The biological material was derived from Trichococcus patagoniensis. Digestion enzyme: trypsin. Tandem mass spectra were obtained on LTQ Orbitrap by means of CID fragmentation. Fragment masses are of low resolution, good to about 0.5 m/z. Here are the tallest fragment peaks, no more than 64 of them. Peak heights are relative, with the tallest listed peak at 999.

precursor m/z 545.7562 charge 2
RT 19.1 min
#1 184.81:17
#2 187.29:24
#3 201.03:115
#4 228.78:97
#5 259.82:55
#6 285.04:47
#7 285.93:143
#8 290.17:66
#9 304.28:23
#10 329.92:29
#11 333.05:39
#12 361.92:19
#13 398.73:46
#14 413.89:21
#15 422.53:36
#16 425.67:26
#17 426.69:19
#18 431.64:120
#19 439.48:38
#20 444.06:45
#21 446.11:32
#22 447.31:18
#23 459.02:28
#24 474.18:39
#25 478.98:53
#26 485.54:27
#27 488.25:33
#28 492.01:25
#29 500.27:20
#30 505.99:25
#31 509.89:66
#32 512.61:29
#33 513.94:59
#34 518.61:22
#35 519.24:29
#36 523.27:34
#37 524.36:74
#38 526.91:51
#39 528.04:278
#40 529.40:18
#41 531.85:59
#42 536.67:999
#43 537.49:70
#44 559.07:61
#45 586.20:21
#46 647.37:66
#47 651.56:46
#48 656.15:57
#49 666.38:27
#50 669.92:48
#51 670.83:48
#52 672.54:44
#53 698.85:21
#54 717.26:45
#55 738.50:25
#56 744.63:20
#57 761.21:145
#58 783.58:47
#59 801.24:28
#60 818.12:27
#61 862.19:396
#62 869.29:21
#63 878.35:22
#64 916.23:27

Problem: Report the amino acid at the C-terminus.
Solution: Arginine, symbol R.

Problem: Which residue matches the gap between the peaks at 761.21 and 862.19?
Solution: They sit 100.98 apart, and that matches threonine (T) (residue mass 101.05).

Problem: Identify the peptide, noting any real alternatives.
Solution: DLTNDELDR - 0.99

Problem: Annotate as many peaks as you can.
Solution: 201.03 [a(2)], 228.78 [b(2)], 290.17 [y(2)], 329.92 [b(3)], 431.64 [y(7)++], 444.06 [b(4)], 536.67 [prec-H2O++], 559.07 [b(5)], 761.21 [y(6)], 801.24 [b(7)], 862.19 [y(7)], 916.23 [b(8)]

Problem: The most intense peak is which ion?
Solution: That peak, m/z 536.67, is prec-H2O++: the whole peptide after loss of water.